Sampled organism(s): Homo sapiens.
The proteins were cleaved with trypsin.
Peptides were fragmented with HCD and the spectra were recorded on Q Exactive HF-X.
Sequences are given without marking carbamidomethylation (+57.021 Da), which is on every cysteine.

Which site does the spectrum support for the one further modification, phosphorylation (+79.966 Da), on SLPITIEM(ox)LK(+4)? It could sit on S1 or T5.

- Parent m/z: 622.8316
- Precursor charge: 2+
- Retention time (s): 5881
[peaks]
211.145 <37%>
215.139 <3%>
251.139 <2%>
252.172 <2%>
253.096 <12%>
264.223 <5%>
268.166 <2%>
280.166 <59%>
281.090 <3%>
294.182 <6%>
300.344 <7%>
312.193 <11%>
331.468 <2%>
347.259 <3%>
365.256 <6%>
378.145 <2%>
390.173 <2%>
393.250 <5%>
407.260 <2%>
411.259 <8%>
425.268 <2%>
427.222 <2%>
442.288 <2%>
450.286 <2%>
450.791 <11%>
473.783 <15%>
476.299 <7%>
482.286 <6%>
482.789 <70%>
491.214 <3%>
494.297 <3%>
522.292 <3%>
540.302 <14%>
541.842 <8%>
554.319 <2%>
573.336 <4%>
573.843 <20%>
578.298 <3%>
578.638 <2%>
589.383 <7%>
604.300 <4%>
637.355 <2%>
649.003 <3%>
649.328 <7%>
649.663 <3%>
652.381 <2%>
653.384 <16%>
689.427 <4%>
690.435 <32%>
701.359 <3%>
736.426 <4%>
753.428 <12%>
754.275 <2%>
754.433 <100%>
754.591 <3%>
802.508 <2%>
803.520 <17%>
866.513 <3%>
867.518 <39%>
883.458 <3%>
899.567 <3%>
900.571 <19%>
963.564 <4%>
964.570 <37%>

The modified site is S1, giving S(ph)LPITIEM(ox)LK(+4). For y8++ at 482.789, y6+ at 754.433 and y7+ at 867.518, S1 gives a match and placement on T5 gives none.

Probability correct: 99%
Peaks accounted for:
y2+ 264.223
y3+ 411.259
y4+ 540.302
y5+ 653.384
y6+ 754.433
y7+ 867.518
y8+ 964.570
y8++ 482.789
b2+ 281.090
b3+ 378.145
y3-CH4SO+ 347.259
y4-CH4SO+ 476.299
y4-H2O+ 522.292
y5-CH4SO+ 589.383
y6-CH4SO+ 690.435
y7-CH4SO+ 803.520
y8-CH4SO+ 900.571
y8-CH4SO++ 450.791
y8-H2O++ 473.783
b3-H3PO4+ 280.166
b4-H3PO4+ 393.250
b5-H3PO4+ 494.297
b7-H3PO4+ 736.426
b8-H3PO4+ 883.458
a2+ 253.096
precursor-H3PO4++ 573.843
internal LP 211.145
internal IT 215.139
internal PIT-H2O 294.182
internal PIT 312.193
internal IEM(ox) 390.173
internal TIEM(ox) 491.214
internal PITIE 554.319
internal PITIEM(ox) 701.359